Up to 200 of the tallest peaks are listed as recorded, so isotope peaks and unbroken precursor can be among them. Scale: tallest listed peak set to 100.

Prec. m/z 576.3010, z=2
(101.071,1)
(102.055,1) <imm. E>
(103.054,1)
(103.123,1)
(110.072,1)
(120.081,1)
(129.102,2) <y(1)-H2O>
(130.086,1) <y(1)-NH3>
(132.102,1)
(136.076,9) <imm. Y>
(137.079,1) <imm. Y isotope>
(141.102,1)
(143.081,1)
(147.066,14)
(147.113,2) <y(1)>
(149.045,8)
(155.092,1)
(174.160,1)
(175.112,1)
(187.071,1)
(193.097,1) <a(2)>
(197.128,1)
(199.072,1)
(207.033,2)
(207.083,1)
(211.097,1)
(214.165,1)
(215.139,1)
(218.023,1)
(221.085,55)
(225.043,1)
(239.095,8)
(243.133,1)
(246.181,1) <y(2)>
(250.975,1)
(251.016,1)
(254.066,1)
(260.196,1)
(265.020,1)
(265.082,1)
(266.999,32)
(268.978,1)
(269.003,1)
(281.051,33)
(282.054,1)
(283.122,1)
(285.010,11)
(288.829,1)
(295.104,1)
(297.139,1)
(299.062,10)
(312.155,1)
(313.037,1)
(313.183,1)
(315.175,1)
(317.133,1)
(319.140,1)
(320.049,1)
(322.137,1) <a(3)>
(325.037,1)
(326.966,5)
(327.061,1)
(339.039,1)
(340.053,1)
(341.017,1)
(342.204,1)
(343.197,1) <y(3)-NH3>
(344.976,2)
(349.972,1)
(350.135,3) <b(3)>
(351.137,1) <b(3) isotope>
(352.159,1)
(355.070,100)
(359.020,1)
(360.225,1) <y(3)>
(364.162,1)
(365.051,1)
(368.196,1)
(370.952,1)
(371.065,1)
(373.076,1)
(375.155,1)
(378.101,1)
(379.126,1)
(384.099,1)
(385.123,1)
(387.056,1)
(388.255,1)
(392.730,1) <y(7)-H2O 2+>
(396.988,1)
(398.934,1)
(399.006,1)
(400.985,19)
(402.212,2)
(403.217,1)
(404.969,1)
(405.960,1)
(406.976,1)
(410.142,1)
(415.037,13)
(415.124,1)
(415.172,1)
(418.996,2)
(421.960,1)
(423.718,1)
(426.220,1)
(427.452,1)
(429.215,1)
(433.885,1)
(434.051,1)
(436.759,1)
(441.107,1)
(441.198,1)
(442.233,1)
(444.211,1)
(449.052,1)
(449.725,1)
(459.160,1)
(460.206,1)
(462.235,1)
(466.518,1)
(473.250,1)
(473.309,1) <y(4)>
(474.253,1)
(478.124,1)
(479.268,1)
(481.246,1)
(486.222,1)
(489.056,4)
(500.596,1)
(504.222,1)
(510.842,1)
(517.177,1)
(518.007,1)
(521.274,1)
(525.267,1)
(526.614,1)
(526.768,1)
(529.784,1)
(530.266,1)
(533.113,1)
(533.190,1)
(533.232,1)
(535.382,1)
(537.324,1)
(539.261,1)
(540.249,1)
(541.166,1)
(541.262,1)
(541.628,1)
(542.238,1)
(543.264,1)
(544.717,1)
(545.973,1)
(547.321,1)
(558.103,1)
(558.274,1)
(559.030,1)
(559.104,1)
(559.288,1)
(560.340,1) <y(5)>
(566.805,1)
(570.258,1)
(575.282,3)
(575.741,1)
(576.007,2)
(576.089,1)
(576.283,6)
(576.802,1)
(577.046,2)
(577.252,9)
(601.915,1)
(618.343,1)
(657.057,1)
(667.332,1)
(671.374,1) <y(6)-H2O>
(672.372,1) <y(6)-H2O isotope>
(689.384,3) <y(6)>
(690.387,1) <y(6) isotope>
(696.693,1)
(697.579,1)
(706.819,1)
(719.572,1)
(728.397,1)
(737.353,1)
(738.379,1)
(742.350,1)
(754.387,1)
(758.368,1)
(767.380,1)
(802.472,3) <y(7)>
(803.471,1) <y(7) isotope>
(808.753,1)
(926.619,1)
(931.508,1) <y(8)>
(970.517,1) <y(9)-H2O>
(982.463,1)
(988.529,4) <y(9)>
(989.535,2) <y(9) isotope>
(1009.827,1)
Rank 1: YGEIESINVK (highly likely)
Mods: none; Chemical formula: C51H82N12O18; Calculated monoisotopic mass: 1150.5870 Da; Mass error: +0.4 ppm; Bond coverage: 9 of 9; Precursor neutral mass: 1150.587 Da; Order not fixed by the main ion series: none

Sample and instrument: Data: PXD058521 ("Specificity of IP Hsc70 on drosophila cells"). The sample was taken from Drosophila melanogaster. Recorded for this sample: material: cells. Digested with trypsin. Fragmentation by HCD; spectra measured on Q Exactive HF.